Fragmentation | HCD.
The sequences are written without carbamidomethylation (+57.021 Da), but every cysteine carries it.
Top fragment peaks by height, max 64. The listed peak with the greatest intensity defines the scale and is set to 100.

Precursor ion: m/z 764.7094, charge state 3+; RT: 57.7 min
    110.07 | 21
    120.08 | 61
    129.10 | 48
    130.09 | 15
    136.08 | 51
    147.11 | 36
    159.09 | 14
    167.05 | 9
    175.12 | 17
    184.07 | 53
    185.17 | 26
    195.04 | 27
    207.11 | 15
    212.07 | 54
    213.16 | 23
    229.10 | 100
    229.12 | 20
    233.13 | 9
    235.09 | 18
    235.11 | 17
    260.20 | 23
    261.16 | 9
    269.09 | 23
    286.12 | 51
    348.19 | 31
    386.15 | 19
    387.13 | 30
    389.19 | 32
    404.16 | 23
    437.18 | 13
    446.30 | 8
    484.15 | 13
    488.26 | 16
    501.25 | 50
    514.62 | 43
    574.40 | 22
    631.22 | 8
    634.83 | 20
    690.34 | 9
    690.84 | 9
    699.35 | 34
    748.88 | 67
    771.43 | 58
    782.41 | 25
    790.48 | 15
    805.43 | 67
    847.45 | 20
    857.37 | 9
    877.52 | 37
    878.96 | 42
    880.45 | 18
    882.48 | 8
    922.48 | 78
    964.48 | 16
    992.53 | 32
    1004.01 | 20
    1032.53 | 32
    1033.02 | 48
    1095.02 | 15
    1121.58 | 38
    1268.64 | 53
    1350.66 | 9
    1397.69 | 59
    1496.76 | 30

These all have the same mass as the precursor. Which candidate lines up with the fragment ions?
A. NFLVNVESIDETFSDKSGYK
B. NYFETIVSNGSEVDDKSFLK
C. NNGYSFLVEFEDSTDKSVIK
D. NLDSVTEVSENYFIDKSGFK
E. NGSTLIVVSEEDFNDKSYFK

C (NNGYSFLVEFEDSTDKSVIK). Totals of matched b and y ions: 1 for A, 2 for B, 20 for C, 1 for D and 1 for E.

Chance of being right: 0.99
Peak annotations: 120.08 F immonium; 129.10 y1-H2O; 130.09 y1-NH3; 136.08 Y immonium; 147.11 y1; 185.17 int. LV-CO; 207.11 int. SF-CO; 212.07 b2-NH3; 213.16 int. LV; 229.10 b2; 229.12 int. VE; 235.11 int. SF; 260.20 y2; 261.16 int. FL; 269.09 b3-NH3; 286.12 b3; 348.19 int. SFL; 446.30 y4; 488.26 y9-NH3++; 574.40 y5; 634.83 y11++; 690.34 y12-H2O++; 690.84 y12-H2O++ 13C; 699.35 y12++; 748.88 y13++; 790.48 y7; 805.43 y14++; 878.96 y15++; 922.48 y16++; 992.53 y9; 1004.01 y17++; 1032.53 y18++; 1121.58 y10; 1268.64 y11; 1397.69 y12; 1496.76 y13